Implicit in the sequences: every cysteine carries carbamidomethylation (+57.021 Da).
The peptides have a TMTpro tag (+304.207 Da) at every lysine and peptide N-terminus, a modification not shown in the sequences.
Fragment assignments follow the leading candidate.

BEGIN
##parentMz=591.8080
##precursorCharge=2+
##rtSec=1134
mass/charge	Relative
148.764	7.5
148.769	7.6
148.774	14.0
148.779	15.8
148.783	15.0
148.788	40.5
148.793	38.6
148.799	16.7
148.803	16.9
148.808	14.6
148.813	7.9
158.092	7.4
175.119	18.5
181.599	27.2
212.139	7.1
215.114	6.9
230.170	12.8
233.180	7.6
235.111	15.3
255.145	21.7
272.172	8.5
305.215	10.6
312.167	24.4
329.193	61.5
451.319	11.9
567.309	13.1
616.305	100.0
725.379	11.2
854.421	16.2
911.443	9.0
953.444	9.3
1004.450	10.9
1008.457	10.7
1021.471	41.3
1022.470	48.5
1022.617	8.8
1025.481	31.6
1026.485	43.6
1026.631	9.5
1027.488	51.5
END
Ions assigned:
ion	m/z
y(1) +R	175.119
y(2) +P	272.172
y(3) +G	329.193
y(6) +GTE	616.305
b(2) +FD	567.309
b(4) +GT	725.379
b(5) +E	854.421
b(6) +G	911.443
y(1)-17	158.092
y(2)-17	255.145
y(3)-17	312.167
cleaved tag	305.215
Proposed peptide: FDGTEGPR
Chance of being right: 99%
Precursor mass error: +1.1 ppm
Share of listed intensity explained: 35%
Bond coverage: 5 of 7
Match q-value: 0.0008
Taxon: Mus musculus
Precursor neutral mass: 1181.601 Da
Order not shown by the fragments: F1-D2, G3-T4

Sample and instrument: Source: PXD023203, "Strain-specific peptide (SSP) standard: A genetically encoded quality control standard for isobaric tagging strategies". The sample was obtained from Mus musculus. Sample conditions: material: liver; mixed channels: liver from 8 mouse strains (129S1/SvImJ, A/J, C57BL/6J, CAST/EiJ, NOD/ShiLtJ, NZO/HlLtJ, PWK/PhJ, WSB/EiJ). Protein digestion was performed with trypsin. Instrument: Orbitrap Eclipse, HCD.